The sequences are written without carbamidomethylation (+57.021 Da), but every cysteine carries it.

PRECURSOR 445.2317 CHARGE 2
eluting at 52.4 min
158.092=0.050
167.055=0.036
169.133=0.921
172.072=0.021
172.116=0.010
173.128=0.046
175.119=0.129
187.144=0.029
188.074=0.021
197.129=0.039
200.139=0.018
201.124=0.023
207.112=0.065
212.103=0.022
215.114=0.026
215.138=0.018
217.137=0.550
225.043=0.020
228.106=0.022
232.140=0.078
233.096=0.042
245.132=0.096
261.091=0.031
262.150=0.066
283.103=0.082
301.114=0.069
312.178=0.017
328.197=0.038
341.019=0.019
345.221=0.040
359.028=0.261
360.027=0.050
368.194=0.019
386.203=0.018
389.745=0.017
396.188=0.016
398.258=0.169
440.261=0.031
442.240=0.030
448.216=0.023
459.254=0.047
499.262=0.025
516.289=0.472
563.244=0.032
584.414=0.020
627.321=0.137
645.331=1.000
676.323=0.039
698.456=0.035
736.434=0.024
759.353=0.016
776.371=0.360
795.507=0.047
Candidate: LMEGNLGR - almost certain
Molecular formula: C36H64N12O12S; Theoretical neutral mass: 888.4487 Da; Precursor error: +0.1 ppm; Share of listed intensity explained: 59%; Backbone bonds with an ion: 6 of 7; Protein match: Phosphogluconate dehydratase (edd, P31961); Protein positions: 422-429; Protein's organism: Pseudomonas aeruginosa; Precursor neutral mass: 888.449 Da; Stretches of unproven order: G4-N5
Fragment annotation:
175.119 → y1+ +R
232.140 → y2+ +G
345.221 → y3+ +L
516.289 → y5+ +GN
645.331 → y6+ +E
776.371 → y7+ +M
245.132 → b2+ +LM
158.092 → y1-NH3+
215.114 → y2-NH3+
328.197 → y3-NH3+
442.240 → y4-NH3+
499.262 → y5-NH3+
627.321 → y6-H2O+
217.137 → a2+
172.072 → int. GN
233.096 → int. ME-CO
261.091 → int. ME
283.103 → int. EGN-H2O
301.114 → int. EGN

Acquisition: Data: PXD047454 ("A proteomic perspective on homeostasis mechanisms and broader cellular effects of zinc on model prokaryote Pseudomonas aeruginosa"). Sample: Pseudomonas aeruginosa PAO1. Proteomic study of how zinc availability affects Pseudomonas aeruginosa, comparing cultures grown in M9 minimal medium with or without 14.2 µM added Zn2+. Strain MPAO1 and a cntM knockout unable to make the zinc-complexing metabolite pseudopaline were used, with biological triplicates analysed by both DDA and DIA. Conditions of this sample: material: cells; medium: M9 minimal medium; time: 16 h (mid-log phase). Proteins were cut into peptides with trypsin. Instrument | Q Exactive.